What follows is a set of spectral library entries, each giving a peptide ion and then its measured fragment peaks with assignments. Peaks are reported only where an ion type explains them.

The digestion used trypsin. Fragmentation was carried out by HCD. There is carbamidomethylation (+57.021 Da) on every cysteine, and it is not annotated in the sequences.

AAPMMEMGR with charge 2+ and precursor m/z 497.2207
[70.066 100] [imm(P)]
[84.045 4] [imm(E-H2O)]
[102.056 2] [imm(E)]
[104.053 7] [imm(M)]
[112.087 3] [imm(R-NH3)]
[115.087 20] [a2]
[141.103 2] [AP-CO internal]
[143.082 9] [b2]
[158.092 2] [y1-NH3]
[169.097 2] [AP internal]
[175.119 9] [y1]
[201.106 40] [PM-CO internal]
[215.114 2] [y2-NH3]
[229.101 23] [PM internal]
[232.141 3] [y2]
[240.135 3] [b3]
[261.090 2] [ME internal]
[346.153 3] [y3-NH3]
[360.142 3] [PMM internal]
[363.181 12] [y3]
[426.182 23] [y7(2+)]
[489.182 2] [PMME internal]
[492.224 15] [y4]
[623.264 53] [y5]
[754.305 37] [y6]
[851.358 13] [y7]
P(correct): 99%

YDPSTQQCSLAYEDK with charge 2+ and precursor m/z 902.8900
[129.102 26] [y1-H2O]
[130.087 17] [y1-NH3]
[136.076 43] [imm(Y)]
[147.113 27] [y1]
[157.098 20] [PS-CO internal]
[185.092 38] [PS internal]
[251.104 16] [a2]
[262.140 71] [y2]
[268.129 48] [PST-H2O internal]
[279.097 32] [b2]
[286.141 24] [PST internal]
[373.174 35] [y3-H2O]
[391.182 40] [y3]
[414.201 31] [PSTQ internal]
[542.256 19] [PSTQQ internal]
[554.250 69] [y4]
[625.282 54] [y5]
[755.332 19] [y13-NH3(2+)]
[763.843 100] [y13(2+)]
[821.349 20] [y14(2+)]
[825.397 38] [y7]
[985.431 54] [y8]
[1096.467 22] [y9-NH3]
[1113.494 35] [y9]
[1224.517 21] [y10-NH3]
[1241.563 32] [y10]
[1242.557 37] [y10+i]
[1342.604 53] [y11]
[1429.631 35] [y12]
[1526.671 25] [y13]
P(correct): 99%